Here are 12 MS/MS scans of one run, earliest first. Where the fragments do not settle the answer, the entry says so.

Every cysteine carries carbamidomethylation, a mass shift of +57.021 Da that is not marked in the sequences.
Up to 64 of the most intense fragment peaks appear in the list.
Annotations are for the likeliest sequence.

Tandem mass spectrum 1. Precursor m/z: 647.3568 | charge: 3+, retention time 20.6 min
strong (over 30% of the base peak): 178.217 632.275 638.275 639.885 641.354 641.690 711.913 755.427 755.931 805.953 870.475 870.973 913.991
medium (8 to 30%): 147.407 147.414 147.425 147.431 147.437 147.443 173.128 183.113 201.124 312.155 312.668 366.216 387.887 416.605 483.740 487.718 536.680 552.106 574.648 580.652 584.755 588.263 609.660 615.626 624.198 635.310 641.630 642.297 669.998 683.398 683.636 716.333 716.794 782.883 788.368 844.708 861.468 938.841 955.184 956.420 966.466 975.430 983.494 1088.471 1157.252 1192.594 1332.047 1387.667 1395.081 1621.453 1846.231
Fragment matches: y12^2 (639.885), y13^2 (683.398), y14^2 (711.913), y15^2 (755.427), y16^2 (805.953), y17^2 (870.475), y17^3 (580.652), y18^2 (913.991), y18^3 (609.660), b2 (201.124), y17-H2O^2 (861.468), b2-H2O (183.113), b3-H2O (312.155), a2 (173.128), precursor-H2O^3 (641.354), precursor-H2O^3 M+1 (641.690), y15^2 M+1 (755.931), y17^2 M+1 (870.973)
Call: ISETSGSPVSTGRPKPLAR
Estimated confidence: 90%
Modifications: none
Calculated mass: 1939.0487 Da
Precursor error: -0.1 ppm
Intensity explained: 46%
Neutral mass: 1939.049 Da

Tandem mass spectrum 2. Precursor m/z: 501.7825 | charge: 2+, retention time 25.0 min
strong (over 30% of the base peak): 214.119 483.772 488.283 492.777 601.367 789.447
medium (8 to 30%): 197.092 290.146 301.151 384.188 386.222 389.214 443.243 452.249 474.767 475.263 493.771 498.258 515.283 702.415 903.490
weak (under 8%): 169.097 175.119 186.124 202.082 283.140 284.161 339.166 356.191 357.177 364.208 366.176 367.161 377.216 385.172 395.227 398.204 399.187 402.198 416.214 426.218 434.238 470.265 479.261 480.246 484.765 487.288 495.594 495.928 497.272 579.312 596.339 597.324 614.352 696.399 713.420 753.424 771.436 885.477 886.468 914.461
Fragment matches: y1 (175.119), y2 (290.146), y3 (389.214), y4 (488.283), y5 (601.367), y6 (702.415), y7 (789.447), y7^2 (395.227), y8 (903.490), y8^2 (452.249), b2 (214.119), b3 (301.151), b4 (402.198), b5 (515.283), b6 (614.352), b7 (713.420), y7-H2O (771.436), y7-H2O^2 (386.222), y8-H2O (885.477), y8-NH3 (886.468), y8-H2O^2 (443.243), b2-NH3 (197.092), b3-H2O (283.140), b4-H2O (384.188), b4-NH3 (385.172), b5-H2O (497.272), b5-NH3 (498.258), b6-H2O (596.339), b6-NH3 (597.324), b7-NH3 (696.399), a2 (186.124), a5 (487.288), precursor-H2O^2 (492.777), int(NS) (202.082), int(NSTL) (416.214)
Call: VNSTLVVDR
Estimated confidence: 99%
Modifications: none
Calculated mass: 1001.5506 Da
Precursor error: -0.1 ppm
Intensity explained: 84%
Neutral mass: 1001.550 Da

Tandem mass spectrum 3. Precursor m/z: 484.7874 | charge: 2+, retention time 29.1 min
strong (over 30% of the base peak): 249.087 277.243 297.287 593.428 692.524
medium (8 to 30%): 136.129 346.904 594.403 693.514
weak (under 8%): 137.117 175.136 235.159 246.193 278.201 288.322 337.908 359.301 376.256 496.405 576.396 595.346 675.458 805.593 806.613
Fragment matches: none
Call: YIVPHLAR
Estimated confidence: 60%
Neutral mass: 967.560 Da

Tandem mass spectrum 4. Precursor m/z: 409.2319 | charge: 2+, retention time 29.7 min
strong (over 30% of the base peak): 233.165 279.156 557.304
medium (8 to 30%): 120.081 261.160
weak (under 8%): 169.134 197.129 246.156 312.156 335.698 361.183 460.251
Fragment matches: y2 (246.156), y3 (361.183), y4 (460.251), y5 (557.304), y5^2 (279.156), y6^2 (335.698), b2 (261.160), a2 (233.165), int(PV-CO) (169.134), int(PV) (197.129), int(PVD) (312.156), immonium F (120.081)
Call: FLPVDAR
Estimated confidence: 99%
Modifications: none
Calculated mass: 816.4494 Da
Precursor error: -0.2 ppm
Intensity explained: 100%
Neutral mass: 816.449 Da

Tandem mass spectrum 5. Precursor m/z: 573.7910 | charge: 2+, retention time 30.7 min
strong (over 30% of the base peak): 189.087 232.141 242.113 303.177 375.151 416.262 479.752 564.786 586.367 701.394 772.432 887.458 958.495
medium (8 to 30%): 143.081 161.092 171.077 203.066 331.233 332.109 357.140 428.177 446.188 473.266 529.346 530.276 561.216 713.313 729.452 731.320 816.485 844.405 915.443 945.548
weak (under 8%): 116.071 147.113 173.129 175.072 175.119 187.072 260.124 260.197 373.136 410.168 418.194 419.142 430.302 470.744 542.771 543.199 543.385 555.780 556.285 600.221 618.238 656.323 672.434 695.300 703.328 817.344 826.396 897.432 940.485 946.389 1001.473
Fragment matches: y1 (175.119), y2 (232.141), y3 (303.177), y4 (416.262), y5 (529.346), y6 (586.367), y7 (701.394), y8 (772.432), y9 (887.458), y10 (958.495), y10^2 (479.752), y11^2 (530.276), b2 (189.087), b3 (260.124), b4 (375.151), b5 (446.188), b6 (561.216), b7 (618.238), b8 (731.320), b9 (844.405), b10 (915.443), y10-H2O (940.485), y10-H2O^2 (470.744), b2-H2O (171.077), b3-H2O (242.113), b4-H2O (357.140), b5-H2O (428.177), b6-H2O (543.199), b7-H2O (600.221), b8-H2O (713.313), b9-H2O (826.396), b10-H2O (897.432), a2 (161.092), a5 (418.194), a8 (703.328), precursor-H2O^2 (564.786), int(AD) (187.072), int(ADAD) (373.136)
Call: STADADGLLAGR
Estimated confidence: 99%
Modifications: none
Calculated mass: 1145.5677 Da
Precursor error: -0.2 ppm
Intensity explained: 83%
Neutral mass: 1145.567 Da
Likely interfering peptide: SNESGELVAIK (2+, m/z 573.80): y1 (147.113), y2 (260.197), y3 (331.233), y4 (430.302), y5 (543.385), y6 (672.434), y7 (729.452), y8 (816.485)

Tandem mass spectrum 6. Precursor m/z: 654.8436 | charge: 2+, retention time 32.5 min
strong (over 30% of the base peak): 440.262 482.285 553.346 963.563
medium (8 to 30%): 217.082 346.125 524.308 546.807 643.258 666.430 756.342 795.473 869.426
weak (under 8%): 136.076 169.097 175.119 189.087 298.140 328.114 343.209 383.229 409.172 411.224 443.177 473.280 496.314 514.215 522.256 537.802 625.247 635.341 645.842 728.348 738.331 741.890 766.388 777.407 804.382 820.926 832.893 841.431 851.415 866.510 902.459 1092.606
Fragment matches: y1 (175.119), y3 (343.209), y4 (440.262), y5 (553.346), y6 (666.430), y7 (795.473), y8 (866.510), y9 (963.563), y9^2 (482.285), y10 (1092.606), y10^2 (546.807), b2 (217.082), b3 (346.125), b4 (443.177), b5 (514.215), b6 (643.258), b7 (756.342), b8 (869.426), y9-H2O^2 (473.280), y10-H2O^2 (537.802), b3-H2O (328.114), b6-H2O (625.247), b7-H2O (738.331), b8-H2O (851.415), a2 (189.087), a7 (728.348), a8 (841.431), precursor-H2O^2 (645.842), int(PA) (169.097), int(EPA) (298.140), int(PAEI) (411.224), int(PAEIL) (524.308)
Call: SEEPAEILPPAR
Estimated confidence: 99%
Modifications: none
Calculated mass: 1307.6721 Da
Precursor error: +0.4 ppm
Intensity explained: 94%
Neutral mass: 1307.673 Da

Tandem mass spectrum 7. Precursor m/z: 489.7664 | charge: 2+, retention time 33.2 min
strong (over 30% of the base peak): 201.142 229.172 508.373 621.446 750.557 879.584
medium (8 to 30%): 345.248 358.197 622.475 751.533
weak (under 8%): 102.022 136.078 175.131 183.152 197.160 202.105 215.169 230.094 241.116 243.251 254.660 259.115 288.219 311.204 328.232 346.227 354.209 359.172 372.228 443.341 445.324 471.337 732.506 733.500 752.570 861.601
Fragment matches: immonium Y (136.078)
Call: VEELYGLR
Estimated confidence: 60%
Neutral mass: 977.518 Da

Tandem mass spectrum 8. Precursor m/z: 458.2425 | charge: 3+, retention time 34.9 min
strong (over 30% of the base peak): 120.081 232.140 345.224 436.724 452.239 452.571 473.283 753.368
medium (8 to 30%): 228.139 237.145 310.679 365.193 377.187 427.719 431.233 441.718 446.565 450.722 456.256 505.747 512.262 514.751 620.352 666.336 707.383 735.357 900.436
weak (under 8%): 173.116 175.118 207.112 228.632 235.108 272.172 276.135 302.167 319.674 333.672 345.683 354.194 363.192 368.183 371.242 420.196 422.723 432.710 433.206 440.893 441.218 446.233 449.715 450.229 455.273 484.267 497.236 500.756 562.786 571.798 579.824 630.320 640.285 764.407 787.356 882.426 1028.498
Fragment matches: y1 (175.118), y2 (232.140), y3 (345.224), y3^2 (173.116), y4 (473.283), y4^2 (237.145), y5 (620.352), y5^2 (310.679), y6 (707.383), y6^2 (354.194), y7 (764.407), y8^2 (431.233), y11^2 (630.320), b3 (365.193), b4 (512.262), b6 (666.336), b6^2 (333.672), b7 (753.368), b7^2 (377.187), b8 (900.436), b8^2 (450.722), b9 (1028.498), b9^2 (514.751), y4-H2O (455.273), y4-NH3 (456.256), y4-NH3^2 (228.632), y5-NH3^2 (302.167), y6-NH3^2 (345.683), y8-NH3^2 (422.723), b7-H2O (735.357), b7-H2O^2 (368.183), b8-H2O (882.426), b8-H2O^2 (441.718), b9-H2O^2 (505.747), a4 (484.267), precursor-H2O^3 (452.239), precursor-NH3^3 (452.571), int(SF-CO) (207.112), int(SF) (235.108), int(FQ) (276.135), immonium F (120.081)
Call: LNHFPGSFQIGR
Estimated confidence: 99%
Modifications: none
Calculated mass: 1371.7048 Da
Precursor error: +0.7 ppm
Intensity explained: 83%
Neutral mass: 1371.706 Da

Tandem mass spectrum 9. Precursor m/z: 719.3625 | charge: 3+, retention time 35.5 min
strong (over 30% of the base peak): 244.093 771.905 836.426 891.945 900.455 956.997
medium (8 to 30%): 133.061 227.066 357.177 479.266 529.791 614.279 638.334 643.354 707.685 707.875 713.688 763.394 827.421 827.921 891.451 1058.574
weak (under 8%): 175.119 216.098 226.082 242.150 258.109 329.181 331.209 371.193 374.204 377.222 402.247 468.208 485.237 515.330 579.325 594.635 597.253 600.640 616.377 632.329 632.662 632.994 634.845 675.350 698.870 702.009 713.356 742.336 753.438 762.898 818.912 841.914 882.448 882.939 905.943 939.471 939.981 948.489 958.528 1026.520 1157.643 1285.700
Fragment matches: y1 (175.119), y3 (331.209), y4 (402.247), y5 (515.330), y6 (616.377), y7 (753.438), y7^2 (377.222), y9^2 (479.266), y10 (1058.574), y10^2 (529.791), y11 (1157.643), y11^2 (579.325), y12 (1285.700), y12^2 (643.354), y13^2 (707.875), y14^2 (771.905), y15^2 (836.426), y16^2 (900.455), y16^3 (600.640), y17^2 (956.997), y17^3 (638.334), b2 (244.093), b3 (357.177), b4 (485.237), b5 (614.279), b6 (742.336), y12-NH3^2 (634.845), y13-H2O^2 (698.870), y14-H2O^2 (762.898), y14-NH3^2 (763.394), y15-H2O^2 (827.421), y15-NH3^2 (827.921), y16-H2O^2 (891.451), y16-NH3^2 (891.945), y17-NH3^2 (948.489), b2-H2O (226.082), b2-NH3 (227.066), b4-NH3 (468.208), b5-NH3 (597.253), a2 (216.098), a3 (329.181), precursor-H2O^3 (713.356), precursor-NH3^3 (713.688), int(QI) (242.150), int(QE) (258.109), int(IQE) (371.193)
Call: DQIQEQEQVTGFHTLAGVR
Estimated confidence: 99%
Modifications: none
Calculated mass: 2155.0658 Da
Precursor error: -0.1 ppm
Intensity explained: 90%
Neutral mass: 2155.066 Da

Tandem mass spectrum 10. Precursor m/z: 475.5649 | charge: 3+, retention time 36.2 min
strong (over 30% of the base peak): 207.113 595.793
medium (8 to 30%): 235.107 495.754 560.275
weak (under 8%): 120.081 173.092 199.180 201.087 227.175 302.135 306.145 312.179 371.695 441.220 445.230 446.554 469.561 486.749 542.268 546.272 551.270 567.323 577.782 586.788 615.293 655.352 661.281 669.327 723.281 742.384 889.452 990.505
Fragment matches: y2 (312.179), y3 (441.220), y4 (542.268), y5 (655.352), y6 (742.384), y6^2 (371.695), y7 (889.452), y7^2 (445.230), y8 (990.505), y8^2 (495.754), y9^2 (560.275), y10^2 (595.793), y11^2 (669.327), y11^3 (446.554), b2 (235.107), b3 (306.145), y8-H2O^2 (486.749), y9-H2O^2 (551.270), y10-H2O^2 (586.788), a2 (207.113), precursor-H2O^3 (469.561), int(AE-CO) (173.092), int(AE) (201.087), int(AET) (302.135), immonium F (120.081)
Call: SFAETFSLTEHR
Estimated confidence: 99%
Modifications: none
Calculated mass: 1423.6732 Da
Precursor error: -0.2 ppm
Intensity explained: 94%
Neutral mass: 1423.673 Da

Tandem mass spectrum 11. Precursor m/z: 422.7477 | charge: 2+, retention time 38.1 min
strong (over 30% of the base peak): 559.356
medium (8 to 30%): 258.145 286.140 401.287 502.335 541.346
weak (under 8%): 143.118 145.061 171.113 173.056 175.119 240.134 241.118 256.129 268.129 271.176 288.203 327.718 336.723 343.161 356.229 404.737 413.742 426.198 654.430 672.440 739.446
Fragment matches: y1 (175.119), y2 (288.203), y3 (401.287), y4 (502.335), y5 (559.356), y6 (672.440), y6^2 (336.723), b2 (173.056), b3 (286.140), b4 (343.161), y2-NH3 (271.176), y5-H2O (541.346), y6-H2O (654.430), y6-H2O^2 (327.718), y7-H2O^2 (356.229), b3-H2O (268.129), b5-H2O (426.198), a2 (145.061), a3 (258.145), precursor-H2O^2 (413.742), int(GL-CO) (143.118), int(GL) (171.113)
Call: DGLGTILR
Estimated confidence: 99%
Modifications: none
Calculated mass: 843.4814 Da
Precursor error: -0.7 ppm
Intensity explained: 93%
Neutral mass: 843.481 Da

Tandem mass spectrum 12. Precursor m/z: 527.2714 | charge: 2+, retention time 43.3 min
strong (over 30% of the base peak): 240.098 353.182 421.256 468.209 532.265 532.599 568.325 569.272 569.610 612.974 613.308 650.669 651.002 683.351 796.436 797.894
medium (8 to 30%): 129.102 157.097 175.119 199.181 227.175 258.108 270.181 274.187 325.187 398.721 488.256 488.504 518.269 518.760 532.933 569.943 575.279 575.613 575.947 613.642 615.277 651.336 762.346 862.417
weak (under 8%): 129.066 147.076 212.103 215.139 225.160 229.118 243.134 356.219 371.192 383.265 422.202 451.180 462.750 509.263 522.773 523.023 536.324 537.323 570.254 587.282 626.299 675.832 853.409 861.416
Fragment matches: y1 (175.119), y2 (274.187), y3 (421.256), y4 (568.325), y5 (683.351), y6 (796.436), y6^2 (398.721), y7^2 (462.750), b2 (258.108), b3 (371.192), b2-H2O (240.098), b3-H2O (353.182), b4-H2O (468.209), b5-H2O (615.277), b6-H2O (762.346), b7-H2O (861.416), precursor-H2O^2 (518.269), precursor-NH3^2 (518.760)
Call: EQLDFFVR
Estimated confidence: 99%
Modifications: none
Calculated mass: 1052.5291 Da
Precursor error: -0.8 ppm
Intensity explained: 38%
Neutral mass: 1052.528 Da

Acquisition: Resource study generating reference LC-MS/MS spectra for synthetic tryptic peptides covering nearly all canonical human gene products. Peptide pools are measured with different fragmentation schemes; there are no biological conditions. Conditions of this sample: run type: standard. The method of fragmentation was HCD. The sample consists of synthetic peptides.